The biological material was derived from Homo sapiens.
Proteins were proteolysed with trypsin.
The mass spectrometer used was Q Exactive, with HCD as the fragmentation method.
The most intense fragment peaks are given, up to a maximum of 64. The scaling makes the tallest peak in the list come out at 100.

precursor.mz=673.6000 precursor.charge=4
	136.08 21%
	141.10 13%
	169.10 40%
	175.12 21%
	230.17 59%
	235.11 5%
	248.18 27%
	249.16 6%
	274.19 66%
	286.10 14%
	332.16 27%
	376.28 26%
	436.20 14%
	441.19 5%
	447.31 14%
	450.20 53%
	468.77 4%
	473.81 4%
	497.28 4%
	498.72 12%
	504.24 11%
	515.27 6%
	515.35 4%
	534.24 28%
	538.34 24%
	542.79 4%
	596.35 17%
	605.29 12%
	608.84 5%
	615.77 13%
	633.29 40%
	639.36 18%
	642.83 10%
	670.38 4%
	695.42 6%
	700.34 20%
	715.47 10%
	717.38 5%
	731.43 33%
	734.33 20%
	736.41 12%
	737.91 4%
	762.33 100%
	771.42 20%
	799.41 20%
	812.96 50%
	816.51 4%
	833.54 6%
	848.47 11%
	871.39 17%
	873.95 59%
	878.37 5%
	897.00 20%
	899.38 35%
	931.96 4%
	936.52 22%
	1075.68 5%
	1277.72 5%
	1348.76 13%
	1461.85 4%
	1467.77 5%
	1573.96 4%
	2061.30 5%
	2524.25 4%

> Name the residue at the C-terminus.
Residue: lysine (K).

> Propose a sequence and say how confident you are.
[TMT6plex]-C[Carbamidomethyl]NEEHPAYLASDEITTVRK[TMT6plex] (99%)

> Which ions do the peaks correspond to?
136.08 is immonium Y; 141.10 is internal PA-CO; 169.10 is internal PA; 230.17 is tag ion; 235.11 is internal AY; 332.16 is internal PAY; 376.28 is y1; 441.19 is b5-H2O++; 450.20 is b5++; 473.81 is y6++; 498.72 is b6++; 504.24 is b2; 515.35 is y2-NH3; 534.24 is b7++; 538.34 is y7++; 605.29 is a3; 615.77 is b8++; 633.29 is b3; 639.36 is y9++; 715.47 is y4-NH3; 731.43 is y11++; 734.33 is a4; 762.33 is b4; 812.96 is y12++; 816.51 is y5-NH3; 833.54 is y5; 848.47 is y13++; 871.39 is a5; 897.00 is y14++; 899.38 is b5; 1075.68 is y7; 1277.72 is y9; 1348.76 is y10; 1461.85 is y11